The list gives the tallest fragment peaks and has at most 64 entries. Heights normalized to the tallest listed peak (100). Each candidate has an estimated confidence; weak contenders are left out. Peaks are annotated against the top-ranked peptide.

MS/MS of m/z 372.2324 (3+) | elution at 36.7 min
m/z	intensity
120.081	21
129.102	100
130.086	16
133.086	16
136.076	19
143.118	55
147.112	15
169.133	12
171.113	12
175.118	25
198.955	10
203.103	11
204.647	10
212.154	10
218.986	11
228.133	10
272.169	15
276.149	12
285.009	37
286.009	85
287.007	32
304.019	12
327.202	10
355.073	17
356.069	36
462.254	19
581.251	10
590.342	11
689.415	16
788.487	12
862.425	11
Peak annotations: 129.102 y1-H2O, 130.086 y1-NH3, 143.118 a2, 147.112 y1, 171.113 b2, 228.133 AVG internal, 327.202 b4, 462.254 y4, 590.342 y5, 689.415 y6, 788.487 y7
Peptide matches:
  VAVGVVKSVEK, probability 99%
Modifications: none | Calculated mass: 1113.6758 Da | Mass error: -0.3 ppm | Matched intensity: 40% | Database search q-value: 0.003 | Stretches of unproven order: V1-A2, V3-G4, S8-E10

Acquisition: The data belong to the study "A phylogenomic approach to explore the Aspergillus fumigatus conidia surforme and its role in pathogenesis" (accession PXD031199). The sample: material: conidial surface peptides (trypsin shaving); medium: potato dextrose agar. The protease used was trypsin. Run on Q Exactive HF.